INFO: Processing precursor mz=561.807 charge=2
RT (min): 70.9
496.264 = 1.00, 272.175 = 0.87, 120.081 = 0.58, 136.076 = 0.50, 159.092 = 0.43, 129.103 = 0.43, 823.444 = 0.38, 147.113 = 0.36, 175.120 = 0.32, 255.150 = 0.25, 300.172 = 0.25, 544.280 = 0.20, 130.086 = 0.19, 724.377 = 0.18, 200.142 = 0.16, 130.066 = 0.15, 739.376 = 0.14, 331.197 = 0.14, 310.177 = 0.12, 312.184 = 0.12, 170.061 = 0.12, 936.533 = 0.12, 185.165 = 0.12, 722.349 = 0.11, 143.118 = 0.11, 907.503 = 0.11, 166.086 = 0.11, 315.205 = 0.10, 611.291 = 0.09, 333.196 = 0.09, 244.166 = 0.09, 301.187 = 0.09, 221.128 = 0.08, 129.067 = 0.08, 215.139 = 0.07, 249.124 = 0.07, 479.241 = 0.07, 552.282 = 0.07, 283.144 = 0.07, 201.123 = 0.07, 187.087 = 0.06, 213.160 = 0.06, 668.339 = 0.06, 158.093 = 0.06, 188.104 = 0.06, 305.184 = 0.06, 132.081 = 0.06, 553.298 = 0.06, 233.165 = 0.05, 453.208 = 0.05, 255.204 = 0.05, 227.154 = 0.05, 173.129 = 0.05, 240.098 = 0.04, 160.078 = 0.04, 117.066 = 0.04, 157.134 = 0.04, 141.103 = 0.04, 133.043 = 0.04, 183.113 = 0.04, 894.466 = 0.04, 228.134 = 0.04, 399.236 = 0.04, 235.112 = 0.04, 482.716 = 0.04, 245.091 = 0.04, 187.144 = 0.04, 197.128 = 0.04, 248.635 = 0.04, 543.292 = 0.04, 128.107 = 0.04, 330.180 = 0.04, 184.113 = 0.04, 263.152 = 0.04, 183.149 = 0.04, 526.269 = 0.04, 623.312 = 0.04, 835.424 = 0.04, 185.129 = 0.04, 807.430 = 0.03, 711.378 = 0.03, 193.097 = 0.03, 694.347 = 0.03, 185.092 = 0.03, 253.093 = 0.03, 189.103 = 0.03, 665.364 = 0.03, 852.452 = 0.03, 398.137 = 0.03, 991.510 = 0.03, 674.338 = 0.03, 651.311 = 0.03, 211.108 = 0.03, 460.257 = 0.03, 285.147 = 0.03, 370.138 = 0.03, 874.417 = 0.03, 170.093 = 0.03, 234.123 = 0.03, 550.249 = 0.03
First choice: WLVLDPHSR 99%
PTMs: none
Formula: C52H79N15O13
Calculated mass: 1121.5982 Da
Matched intensity: 36%
Measured neutral mass: 1121.599 Da
Order not shown by the fragments: P6-S8
Fragment ions:
ion	m/z
y1+ +R	175.120
y4+ +PHS	496.264
y4++	248.635
y5+ +D	611.291
y6+ +L	724.377
y7+ +V	823.444
y8+ +L	936.533
b2+ +WL	300.172
b3+ +V	399.236
y1-NH3+	158.093
y4-NH3+	479.241
y8-NH3++	460.257
a2+	272.175
precursor-NH3++	553.298
immonium W	159.092

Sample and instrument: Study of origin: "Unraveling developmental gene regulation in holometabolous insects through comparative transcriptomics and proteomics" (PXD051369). Sample origin: Bombyx mori. Sample details: material: whole animal; time: pupa, day 3 post-pupation; stage: pupa. The protease used was trypsin. Fragmentation was carried out by HCD, with Orbitrap Exploris 480 as the instrument.